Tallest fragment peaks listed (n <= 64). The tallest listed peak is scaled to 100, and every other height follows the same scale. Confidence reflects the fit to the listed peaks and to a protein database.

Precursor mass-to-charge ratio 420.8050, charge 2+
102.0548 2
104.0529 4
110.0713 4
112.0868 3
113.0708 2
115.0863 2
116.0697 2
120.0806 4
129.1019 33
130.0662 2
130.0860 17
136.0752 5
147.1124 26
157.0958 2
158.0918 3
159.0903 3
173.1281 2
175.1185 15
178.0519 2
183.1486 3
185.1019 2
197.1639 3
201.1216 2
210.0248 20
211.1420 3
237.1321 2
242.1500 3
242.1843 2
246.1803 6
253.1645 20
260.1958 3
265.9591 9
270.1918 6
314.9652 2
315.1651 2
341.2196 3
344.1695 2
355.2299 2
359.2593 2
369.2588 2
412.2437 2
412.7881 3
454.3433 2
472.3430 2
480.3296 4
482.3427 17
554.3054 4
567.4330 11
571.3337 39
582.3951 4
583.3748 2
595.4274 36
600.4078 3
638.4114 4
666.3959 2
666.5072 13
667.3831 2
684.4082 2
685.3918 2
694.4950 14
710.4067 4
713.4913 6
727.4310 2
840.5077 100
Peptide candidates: {"VRLILVK": 0.45, "RVILLVK": 0.40}
Measured neutral mass: 839.595 Da
Explained peaks, taking the likeliest candidate:
112.0868: immonium R-NH3
129.1019: y1-H2O
130.0860: y1-NH3
147.1124: y1
246.1803: y2
369.2588: b3
472.3430: y4
482.3427: b4
567.4330: a5
595.4274: b5
694.4950: b6

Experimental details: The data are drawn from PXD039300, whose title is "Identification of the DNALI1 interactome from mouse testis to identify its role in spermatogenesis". The material is from Mus musculus. Recorded for this sample: material: testis; genotype: wild type; treatment: anti-DNALI1 immunoprecipitation; extract: anti-DNALI1 immunoprecipitate; method: Orbitrap Fusion HCD DDA. Digestion: trypsin. The peak lists were processed by MaxQuant, which moves fragments of known charge to their 1+ m/z.